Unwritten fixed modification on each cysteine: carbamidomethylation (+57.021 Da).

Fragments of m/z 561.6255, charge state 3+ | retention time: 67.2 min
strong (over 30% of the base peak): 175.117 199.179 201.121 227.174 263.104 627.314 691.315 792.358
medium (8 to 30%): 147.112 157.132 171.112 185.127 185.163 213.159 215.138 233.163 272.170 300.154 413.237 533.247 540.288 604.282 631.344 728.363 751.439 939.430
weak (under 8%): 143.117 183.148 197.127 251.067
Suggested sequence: IIADIFAFTSANM[Oxidation]PR
Confidence: 99%
PTMs: oxidation on M13; Formula: C76H119N19O22S; Calculated mass: 1681.8498 Da; Neutral mass: 1681.855 Da
Peak identities:
- int(IA-CO), 157.132
- y1, 175.117
- int(IA), 185.127
- a2, 199.179
- b2, 227.174
- y2, 272.170
- int(IAD), 300.154
- b4, 413.237
- y4, 533.247
- y5-CH4SO, 540.288
- y5, 604.282
- y6-CH4SO, 627.314
- y6, 691.315
- y7-CH4SO, 728.363
- y7, 792.358
- y8, 939.430

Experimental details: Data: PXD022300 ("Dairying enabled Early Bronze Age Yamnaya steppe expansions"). Sample conditions: organism: Homo sapiens; material: dental calculus (ancient). Digested with trypsin. Analysis was carried out on Q Exactive HF.